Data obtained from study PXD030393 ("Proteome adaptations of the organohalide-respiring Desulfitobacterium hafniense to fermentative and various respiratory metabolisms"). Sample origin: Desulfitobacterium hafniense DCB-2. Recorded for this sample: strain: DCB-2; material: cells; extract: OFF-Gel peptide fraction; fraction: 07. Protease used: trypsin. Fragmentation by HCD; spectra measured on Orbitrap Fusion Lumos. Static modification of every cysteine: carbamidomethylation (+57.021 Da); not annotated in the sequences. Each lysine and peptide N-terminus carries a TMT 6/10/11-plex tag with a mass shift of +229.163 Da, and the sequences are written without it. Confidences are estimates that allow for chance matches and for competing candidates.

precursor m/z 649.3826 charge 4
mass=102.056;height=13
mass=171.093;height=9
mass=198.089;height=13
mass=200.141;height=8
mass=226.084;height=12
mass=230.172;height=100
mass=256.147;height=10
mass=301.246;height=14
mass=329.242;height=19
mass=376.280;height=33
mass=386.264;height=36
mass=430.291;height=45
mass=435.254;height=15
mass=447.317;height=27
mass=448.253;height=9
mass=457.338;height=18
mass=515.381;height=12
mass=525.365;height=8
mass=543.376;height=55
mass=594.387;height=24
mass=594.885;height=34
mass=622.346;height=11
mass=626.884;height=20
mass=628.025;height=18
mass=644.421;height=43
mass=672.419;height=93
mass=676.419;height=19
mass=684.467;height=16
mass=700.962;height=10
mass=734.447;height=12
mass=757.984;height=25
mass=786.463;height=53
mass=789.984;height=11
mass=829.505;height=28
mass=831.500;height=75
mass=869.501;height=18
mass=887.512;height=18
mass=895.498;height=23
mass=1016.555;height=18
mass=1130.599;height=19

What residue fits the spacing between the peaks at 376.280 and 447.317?
The gap amounts to 71.037; the matching residue is alanine (A) at residue mass 71.037.

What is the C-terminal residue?
The residue is lysine (K).

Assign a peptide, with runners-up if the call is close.
VTIENTENLVKPGM[Oxidation]FAK
Confidence in the match: firm, 98%

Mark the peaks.
y(1) 376.280; y(2) 447.317; y(3) 594.387; y(6) 895.498; y(6)^2+ 448.253; y(7)^2+ 626.884; y(8)^2+ 676.419; y(10)^2+ 789.984; b(1) 329.242; b(2) 430.291; b(3) 543.376; b(4) 672.419; b(5) 786.463; b(6) 887.512; b(7) 1016.555; b(8) 1130.599; y(5)-CH4SO 734.447; y(6)-CH4SO 831.500; y(7)-CH4SO^2+ 594.885; y(10)-CH4SO^2+ 757.984; b(3)-H2O 525.365; b(6)-H2O 869.501; a(1) 301.246; a(3) 515.381; a(4) 644.421; int(VK) 457.338; int(NLVK) 684.467; Imm-E 102.056; whole tag 230.172

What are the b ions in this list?
b1, b2, b3, b4, b5, b6, b7 and b8.

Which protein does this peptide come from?
Efflux transporter, RND family, MFP subunit (Dhaf_4521, B8FWM4), residues 278 to 294.

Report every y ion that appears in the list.
y1, y2, y3, y6, y7, y8 and y10.

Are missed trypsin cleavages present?
Missed sites: 0.